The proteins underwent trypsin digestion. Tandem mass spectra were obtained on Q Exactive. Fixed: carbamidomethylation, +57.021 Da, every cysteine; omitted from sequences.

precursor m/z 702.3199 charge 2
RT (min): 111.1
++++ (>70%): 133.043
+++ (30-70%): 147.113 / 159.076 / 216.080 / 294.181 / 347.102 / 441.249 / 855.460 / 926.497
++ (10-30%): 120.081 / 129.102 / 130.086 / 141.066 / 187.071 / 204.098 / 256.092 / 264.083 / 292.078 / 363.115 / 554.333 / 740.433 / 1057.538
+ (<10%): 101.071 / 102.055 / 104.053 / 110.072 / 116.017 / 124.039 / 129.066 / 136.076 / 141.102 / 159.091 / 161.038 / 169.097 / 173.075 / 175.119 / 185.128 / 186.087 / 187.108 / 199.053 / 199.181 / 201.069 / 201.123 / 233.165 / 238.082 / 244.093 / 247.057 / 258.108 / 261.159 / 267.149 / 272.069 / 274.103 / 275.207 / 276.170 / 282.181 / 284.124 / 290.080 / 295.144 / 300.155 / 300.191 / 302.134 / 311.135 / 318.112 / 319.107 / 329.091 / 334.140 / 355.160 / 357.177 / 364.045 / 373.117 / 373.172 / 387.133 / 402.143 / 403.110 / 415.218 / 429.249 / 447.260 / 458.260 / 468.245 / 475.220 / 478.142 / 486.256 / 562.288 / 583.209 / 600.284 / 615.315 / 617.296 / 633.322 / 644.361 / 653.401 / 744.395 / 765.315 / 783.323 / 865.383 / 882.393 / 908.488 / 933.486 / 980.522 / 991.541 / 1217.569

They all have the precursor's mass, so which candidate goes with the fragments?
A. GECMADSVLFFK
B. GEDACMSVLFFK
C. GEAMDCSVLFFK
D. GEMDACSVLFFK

A - GECMADSVLFFK. How many b and y ions match? 13 for A, 8 for B, 9 for C and 10 for D.

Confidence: high
Ion assignments: y(1) at 147.113; y(2) at 294.181; y(3) at 441.249; y(4) at 554.333; y(5) at 653.401; y(6) at 740.433; y(7) at 855.460; y(8) at 926.497; y(9) at 1057.538; y(10) at 1217.569; b(2) at 187.071; b(3) at 347.102; b(4) at 478.142; y(1)-H2O at 129.102; y(1)-NH3 at 130.086; y(2)-H2O at 276.170; y(8)-H2O at 908.488; y(10)-H2O 2+ at 600.284; b(3)-H2O at 329.091; a(2) at 159.076; a(3) at 319.107; internal SV-H2O at 169.097; internal SV at 187.108; internal LF-CO at 233.165; internal ADS-H2O at 256.092; internal LF at 261.159; internal CM-CO at 264.083; internal FF-CO at 267.149; internal EC-H2O at 272.069; internal ADS at 274.103; internal SVL-H2O at 282.181; internal DSV-H2O at 284.124; internal EC at 290.080; internal CM at 292.078; internal FF at 295.144; internal SVL at 300.191; internal DSV at 302.134; internal MAD at 318.112; internal CMA at 363.115; internal ADSV at 373.172; internal DSVL at 415.218; internal SVLF at 447.260; imm. E at 102.055; imm. M at 104.053; imm. F at 120.081; imm. C(cam) at 133.043